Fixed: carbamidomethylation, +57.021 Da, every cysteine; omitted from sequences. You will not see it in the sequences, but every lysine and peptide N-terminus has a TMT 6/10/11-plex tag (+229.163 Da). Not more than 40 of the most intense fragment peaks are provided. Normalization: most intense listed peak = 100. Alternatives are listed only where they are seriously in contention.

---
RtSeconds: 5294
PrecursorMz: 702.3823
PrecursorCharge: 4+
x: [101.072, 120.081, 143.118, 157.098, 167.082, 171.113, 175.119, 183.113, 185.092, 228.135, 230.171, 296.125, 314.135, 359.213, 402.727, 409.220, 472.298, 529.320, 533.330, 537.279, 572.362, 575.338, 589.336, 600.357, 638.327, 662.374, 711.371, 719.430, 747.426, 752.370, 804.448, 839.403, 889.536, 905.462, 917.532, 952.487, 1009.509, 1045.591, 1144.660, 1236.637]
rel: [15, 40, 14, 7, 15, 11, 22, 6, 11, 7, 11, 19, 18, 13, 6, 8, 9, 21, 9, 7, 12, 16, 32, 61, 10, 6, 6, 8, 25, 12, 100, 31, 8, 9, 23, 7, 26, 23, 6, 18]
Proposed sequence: ELGAFGLQVPSELGGLGLSNTQYAR (99%)
Modified residues: only the fixed ones; Molecular formula: C122[13C]4H201N32[15N]O39; Backbone bonds with an ion: 18 of 24; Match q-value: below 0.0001; Source protein: Very long-chain specific acyl-CoA dehydrogenase, mitochondrial (Acadvl, P50544); Position in protein: 139-163; Species: Mus musculus; Precursor neutral mass: 2805.500 Da; Order not fixed by the main ion series: P10-L13, G14-L16, Y23-A24
Fragment assignments: Q immonium 101.072; F immonium 120.081; int(LG-CO) 143.118; int(PS-CO) 157.098; int(PS-H2O) 167.082; int(LG) 171.113; y1+ 175.119; int(PS) 185.092; int(QV) 228.135; intact tag 230.171; int(PSE-H2O) 296.125; int(PSE) 314.135; b1+ 359.213; y3+ 409.220; b2+ 472.298; b3+ 529.320; y4+ 537.279; a4+ 572.362; b4+ 600.357; y5+ 638.327; a5+ 719.430; b5+ 747.426; y6+ 752.370; b6+ 804.448; y7+ 839.403; a7+ 889.536; b7+ 917.532; y8+ 952.487; y9+ 1009.509; b8+ 1045.591; b9+ 1144.660; y12+ 1236.637

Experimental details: The specimen is from Mus musculus. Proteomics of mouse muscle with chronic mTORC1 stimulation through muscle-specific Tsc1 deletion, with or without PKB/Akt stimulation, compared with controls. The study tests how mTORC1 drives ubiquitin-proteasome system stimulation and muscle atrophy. Experimental condition: material: skeletal muscle. Proteins were digested with trypsin. Measured on Q Exactive HF.